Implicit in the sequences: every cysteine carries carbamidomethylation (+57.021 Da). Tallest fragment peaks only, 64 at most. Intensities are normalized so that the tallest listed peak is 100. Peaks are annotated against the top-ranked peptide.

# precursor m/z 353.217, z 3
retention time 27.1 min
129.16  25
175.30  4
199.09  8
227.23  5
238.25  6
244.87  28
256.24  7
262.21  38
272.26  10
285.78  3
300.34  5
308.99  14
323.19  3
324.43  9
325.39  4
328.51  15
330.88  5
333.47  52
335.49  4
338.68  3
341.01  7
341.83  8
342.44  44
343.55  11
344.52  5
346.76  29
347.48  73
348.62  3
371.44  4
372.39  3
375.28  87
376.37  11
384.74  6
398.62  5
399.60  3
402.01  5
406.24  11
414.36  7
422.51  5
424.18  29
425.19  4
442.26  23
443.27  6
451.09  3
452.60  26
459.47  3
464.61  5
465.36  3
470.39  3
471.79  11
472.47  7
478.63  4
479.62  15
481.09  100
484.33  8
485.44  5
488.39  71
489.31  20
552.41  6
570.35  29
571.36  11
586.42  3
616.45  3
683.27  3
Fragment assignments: y2 = 262.21 | y3 = 375.28 | y4 = 488.39 | y4^2 = 244.87 | y5 = 616.45 | y5^2 = 308.99 | b5 = 570.35 | b5^2 = 285.78 | b6^2 = 342.44 | b2-18 = 199.09 | b6-18^2 = 333.47 | b4 or b8^2 = 442.26 | prec-18^3 = 347.48 | y3 13C = 376.37 | y4 13C = 489.31 | b5 13C = 571.36
Candidates:
1. ESPKKLISR: 99%
Molecular formula: C46H84N14O14; Monoisotopic mass: 1056.6291 Da; Intensity explained: 53%; Bond coverage: 4 of 8; Measured neutral mass: 1056.629 Da

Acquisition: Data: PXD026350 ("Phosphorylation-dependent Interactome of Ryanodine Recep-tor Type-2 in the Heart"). Sampled organism(s): Mus musculus. The study maps proteins that bind the cardiac ryanodine receptor RyR2 in mouse ventricles and asks how phosphorylation at serine 2814 changes these interactions. Wild-type ventricular lysates were pulled down with anti-RyR2 antibody, IgG isotype control or beads only. Parallel anti-RyR2 pull-downs were done from wild-type, S2814A (non-phosphorylatable) and S2814D (phosphomimetic) knock-in mice. Conditions of this sample: material: heart ventricle lysate; treatment: anti-RyR2 antibody. Digestion enzyme: trypsin. Note that the data were acquired on LTQ Orbitrap Discovery with CID fragmentation. The fragment scans are low resolution (about ±0.5 m/z).